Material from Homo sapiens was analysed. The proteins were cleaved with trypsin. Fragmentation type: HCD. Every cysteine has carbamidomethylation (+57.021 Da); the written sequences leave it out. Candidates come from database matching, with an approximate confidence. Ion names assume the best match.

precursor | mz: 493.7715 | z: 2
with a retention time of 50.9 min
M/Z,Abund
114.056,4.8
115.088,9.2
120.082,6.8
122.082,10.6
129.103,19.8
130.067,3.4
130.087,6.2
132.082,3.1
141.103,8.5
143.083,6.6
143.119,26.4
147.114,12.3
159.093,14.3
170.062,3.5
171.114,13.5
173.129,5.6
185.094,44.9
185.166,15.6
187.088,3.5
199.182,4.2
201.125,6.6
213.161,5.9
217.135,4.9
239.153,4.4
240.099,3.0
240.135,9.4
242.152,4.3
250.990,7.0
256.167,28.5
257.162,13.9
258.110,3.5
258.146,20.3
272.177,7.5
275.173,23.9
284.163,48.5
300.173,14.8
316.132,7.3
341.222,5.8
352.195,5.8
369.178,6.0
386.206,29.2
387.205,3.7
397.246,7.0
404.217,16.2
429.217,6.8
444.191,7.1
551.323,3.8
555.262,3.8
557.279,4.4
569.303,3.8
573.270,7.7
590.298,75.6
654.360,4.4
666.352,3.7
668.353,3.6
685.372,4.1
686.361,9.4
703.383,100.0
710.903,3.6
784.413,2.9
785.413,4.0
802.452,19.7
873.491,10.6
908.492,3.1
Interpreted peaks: 147.114 [y1 +K]; 275.173 [y2 +Q]; 404.217 [y3 +E]; 590.298 [y4 +W]; 703.383 [y5 +L]; 352.195 [y5²⁺]; 802.452 [y6 +V]; 873.491 [y7 +A]; 114.056 [b1 +[Acetyl]-A]; 185.094 [b2 +A]; 284.163 [b3 +V]; 397.246 [b4 +L]; 129.103 [y1-H2O]; 130.087 [y1-NH3]; 257.162 [y2-H2O]; 258.146 [y2-NH3]; 386.206 [y3-H2O]; 573.270 [y4-NH3]; 685.372 [y5-H2O]; 686.361 [y5-NH3]; 256.167 [a3]; 143.119 [int(AV-CO)]; 171.114 [int(AV)]; 185.166 [int(VL-CO)]; 213.161 [int(VL)]; 240.099 [int(EQ-H2O)]; 258.110 [int(EQ)]; 272.177 [int(LW-CO)]; 300.173 [int(LW)]; 316.132 [int(WE)]; 429.217 [int(LWE)]; 444.191 [int(WEQ)]; 557.279 [int(LWEQ)]; 159.093 [W immonium]
Leading candidate: [Acetyl]-AAVLWEQK (high, 99%)
Monoisotopic mass: 985.5233 Da | Explained intensity: 81% | Source protein: All-trans-retinol dehydrogenase [NAD(+)] ADH7 (ADH7, P40394) | Protein positions: 24-31 | Neutral mass: 985.528 Da | Stretches of unproven order: none